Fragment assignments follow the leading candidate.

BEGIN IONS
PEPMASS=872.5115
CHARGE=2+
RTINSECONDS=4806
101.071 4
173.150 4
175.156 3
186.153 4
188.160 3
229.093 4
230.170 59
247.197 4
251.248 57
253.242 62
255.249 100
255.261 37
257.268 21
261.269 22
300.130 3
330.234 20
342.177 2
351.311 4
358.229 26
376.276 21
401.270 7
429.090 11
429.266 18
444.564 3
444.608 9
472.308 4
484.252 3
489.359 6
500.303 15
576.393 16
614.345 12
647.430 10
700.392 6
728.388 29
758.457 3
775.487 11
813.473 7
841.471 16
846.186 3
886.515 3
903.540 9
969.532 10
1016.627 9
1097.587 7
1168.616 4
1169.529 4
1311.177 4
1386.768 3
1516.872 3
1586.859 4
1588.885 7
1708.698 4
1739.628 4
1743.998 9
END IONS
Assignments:
* 230.170 = cleaved tag
* 728.388 = b_5
* 358.229 = b_1
* 376.276 = y_1
* 330.234 = a_1
* 429.266 = b_2
* 576.393 = y_3
* 841.471 = b_6
* 500.303 = b_3
* 614.345 = b_4
* 775.487 = y_5
* 647.430 = y_4
* 969.532 = b_7
* 903.540 = y_6
* 1016.627 = y_7
* 813.473 = a_6
* 401.270 = a_2
* 1097.587 = b_8
* 489.359 = y_2
* 700.392 = a_5
* 472.308 = a_3
* 1168.616 = b_9
* 101.071 = imm Q
* 484.252 = NLQQ internal
* 886.515 = y_6-NH3
* 300.130 = ANN internal
* 758.457 = y_5-NH3
* 342.177 = NNL internal
Leading candidate: [TMT6plex]-QAANNLQQASLK[TMT6plex] [0.99]
PTMs: a TMT 6/10/11-plex tag on the N-terminus and a TMT 6/10/11-plex tag on K12
Molecular formula: C69[13C]8H132N20[15N]2O23
Monoisotopic mass: 1743.0045 Da
Mass error: +2.3 ppm
Explained intensity: 46%
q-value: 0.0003
Observed mass: 1743.008 Da

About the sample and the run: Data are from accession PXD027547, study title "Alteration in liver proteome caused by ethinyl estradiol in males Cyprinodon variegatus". The sample under study is from Cyprinodon variegatus. Recorded for this sample: run type: fraction series; material: liver; sex: male; TMT mix: 5 ethinyl estradiol 100 ng/L pools and 5 solvent control (DMSO) pools; time: 7 days exposure. Cleavage enzyme: trypsin. The mass spectrometer was LTQ Orbitrap Elite.